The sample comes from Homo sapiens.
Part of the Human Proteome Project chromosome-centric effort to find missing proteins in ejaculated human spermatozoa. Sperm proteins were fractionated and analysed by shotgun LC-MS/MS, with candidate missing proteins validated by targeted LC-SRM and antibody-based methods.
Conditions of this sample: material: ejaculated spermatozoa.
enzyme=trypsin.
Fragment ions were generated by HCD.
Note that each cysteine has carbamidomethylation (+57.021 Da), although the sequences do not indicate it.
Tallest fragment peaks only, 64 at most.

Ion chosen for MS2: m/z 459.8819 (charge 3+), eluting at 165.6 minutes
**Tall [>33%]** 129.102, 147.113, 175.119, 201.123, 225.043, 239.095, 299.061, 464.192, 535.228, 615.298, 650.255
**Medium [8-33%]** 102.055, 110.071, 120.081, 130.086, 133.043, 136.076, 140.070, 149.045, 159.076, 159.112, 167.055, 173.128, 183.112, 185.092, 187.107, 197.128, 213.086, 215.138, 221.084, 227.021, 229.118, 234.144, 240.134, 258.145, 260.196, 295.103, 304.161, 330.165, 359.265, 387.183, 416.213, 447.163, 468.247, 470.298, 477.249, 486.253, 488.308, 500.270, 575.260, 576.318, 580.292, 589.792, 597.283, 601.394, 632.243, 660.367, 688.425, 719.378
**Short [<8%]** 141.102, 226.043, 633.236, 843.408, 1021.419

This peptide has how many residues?
Length: 11 residues.

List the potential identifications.
DLKEELDACER
Confidence in the match: 99%

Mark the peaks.
175.119 [y1 +R]; 304.161 [y2 +E]; 464.192 [y3 +C]; 535.228 [y4 +A]; 650.255 [y5 +D]; 1021.419 [y8 +EEL]; 575.260 [y9++ +K]; 229.118 [b2 +DL]; 486.253 [b4 +KE]; 615.298 [b5 +E]; 843.408 [b7 +LD]; 447.163 [y3-NH3]; 632.243 [y5-H2O]; 468.247 [b4-H2O]; 597.283 [b5-H2O]; 201.123 [a2]; 240.134 [int. KE-H2O]; 258.145 [int. KE]; 500.270 [int. LKEE]; 102.055 [imm E]; 133.043 [imm C(cam)]

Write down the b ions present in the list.
b2, b4, b5 and b7.

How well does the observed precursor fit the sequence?
The error is -0.2 ppm, given a calculated m/z of 459.8820.